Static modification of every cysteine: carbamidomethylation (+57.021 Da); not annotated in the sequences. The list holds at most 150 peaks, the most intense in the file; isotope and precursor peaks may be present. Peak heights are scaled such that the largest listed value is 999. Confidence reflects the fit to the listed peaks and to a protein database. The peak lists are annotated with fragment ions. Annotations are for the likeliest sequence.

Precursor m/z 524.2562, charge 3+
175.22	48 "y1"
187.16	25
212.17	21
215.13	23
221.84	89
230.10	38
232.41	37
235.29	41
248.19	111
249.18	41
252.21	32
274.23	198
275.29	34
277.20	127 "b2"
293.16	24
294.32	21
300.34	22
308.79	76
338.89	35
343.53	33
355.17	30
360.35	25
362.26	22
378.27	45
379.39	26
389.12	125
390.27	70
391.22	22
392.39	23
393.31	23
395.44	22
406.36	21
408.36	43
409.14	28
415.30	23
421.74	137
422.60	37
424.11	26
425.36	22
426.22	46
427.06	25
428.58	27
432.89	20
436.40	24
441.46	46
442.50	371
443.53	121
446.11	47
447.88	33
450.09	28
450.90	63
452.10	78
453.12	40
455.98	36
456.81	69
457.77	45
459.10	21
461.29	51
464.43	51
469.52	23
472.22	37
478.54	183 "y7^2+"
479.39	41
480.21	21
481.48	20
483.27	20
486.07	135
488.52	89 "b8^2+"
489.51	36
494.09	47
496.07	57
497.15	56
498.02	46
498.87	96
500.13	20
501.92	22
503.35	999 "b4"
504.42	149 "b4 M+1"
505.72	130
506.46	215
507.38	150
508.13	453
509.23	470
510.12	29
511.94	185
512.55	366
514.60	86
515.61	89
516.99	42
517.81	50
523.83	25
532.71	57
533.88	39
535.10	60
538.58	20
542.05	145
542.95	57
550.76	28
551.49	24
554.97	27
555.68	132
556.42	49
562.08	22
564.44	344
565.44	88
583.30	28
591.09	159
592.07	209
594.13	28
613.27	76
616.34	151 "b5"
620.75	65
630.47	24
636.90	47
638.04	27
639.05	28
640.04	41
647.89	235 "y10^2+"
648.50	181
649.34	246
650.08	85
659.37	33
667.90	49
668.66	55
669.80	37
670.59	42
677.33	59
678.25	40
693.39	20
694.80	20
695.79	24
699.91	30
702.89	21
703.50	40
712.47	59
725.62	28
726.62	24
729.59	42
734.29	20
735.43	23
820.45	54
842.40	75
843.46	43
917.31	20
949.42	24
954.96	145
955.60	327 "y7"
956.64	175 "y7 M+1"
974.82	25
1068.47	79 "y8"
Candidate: M[Oxidation]ELLLQ[Deamidated]MVEYER (likely, 70%)

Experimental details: This one is from Verticillium longisporum. The sample: strain: Vl43; material: culture supernatant (exoproteome); medium: simulated xylem medium; time: 4 days in test medium after 4 days pre-culture. Proteolysis was carried out with trypsin. The measurements used LTQ Orbitrap Velos as the mass spectrometer and CID for fragmentation. Fragments were measured at unit resolution, so match them within 0.5 m/z.